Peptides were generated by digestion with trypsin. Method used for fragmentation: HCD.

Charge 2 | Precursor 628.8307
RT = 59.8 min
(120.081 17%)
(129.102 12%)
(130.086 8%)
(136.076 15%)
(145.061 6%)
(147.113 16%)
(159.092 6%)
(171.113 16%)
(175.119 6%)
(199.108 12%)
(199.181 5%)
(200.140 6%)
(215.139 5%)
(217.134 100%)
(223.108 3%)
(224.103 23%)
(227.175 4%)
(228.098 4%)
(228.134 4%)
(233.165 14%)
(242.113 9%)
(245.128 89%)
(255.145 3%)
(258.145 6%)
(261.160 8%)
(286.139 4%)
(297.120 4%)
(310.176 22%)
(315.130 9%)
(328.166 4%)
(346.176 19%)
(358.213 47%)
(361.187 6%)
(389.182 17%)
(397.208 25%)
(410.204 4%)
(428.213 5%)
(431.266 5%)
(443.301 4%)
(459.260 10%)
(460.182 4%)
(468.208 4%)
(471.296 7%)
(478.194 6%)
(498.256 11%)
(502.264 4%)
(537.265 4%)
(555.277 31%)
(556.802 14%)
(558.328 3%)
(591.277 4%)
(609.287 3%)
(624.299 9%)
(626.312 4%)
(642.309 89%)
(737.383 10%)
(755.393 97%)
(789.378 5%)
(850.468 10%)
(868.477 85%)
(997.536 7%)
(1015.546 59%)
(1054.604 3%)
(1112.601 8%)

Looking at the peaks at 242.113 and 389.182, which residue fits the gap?
The difference is 147.069, which corresponds to phenylalanine (F), residue mass 147.068.

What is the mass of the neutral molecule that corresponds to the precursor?
Mass (neutral) 1255.647 Da, computed as (m/z − 1.00728) × 2.

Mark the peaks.
  147.113 y1 +K
  310.176 y2 +Y
  397.208 y3 +S
  498.256 y4 +T
  555.277 y5 +G
  642.309 y6 +S
  755.393 y7 +L
  868.477 y8 +L
  1015.546 y9 +F
  1112.601 y10 +P
  556.802 y10++
  145.061 b1 +[Carbamyl]-T
  242.113 b2 +P
  389.182 b3 +F
  502.264 b4 +L
  129.102 y1-H2O
  130.086 y1-NH3
  537.265 y5-H2O
  624.299 y6-H2O
  737.383 y7-H2O
  850.468 y8-H2O
  997.536 y9-H2O
  224.103 b2-H2O
  361.187 a3
  199.181 internal LL-CO
  217.134 internal PF-CO
  227.175 internal LL
  233.165 internal FL-CO
  245.128 internal PF
  258.145 internal LSG
  261.160 internal FL
  358.213 internal PFL
  471.296 internal PFLL
  558.328 internal PFLLS
  120.081 immonium F
  136.076 immonium Y

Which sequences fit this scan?
[Carbamyl]-TPFLLSGTSYK (firm)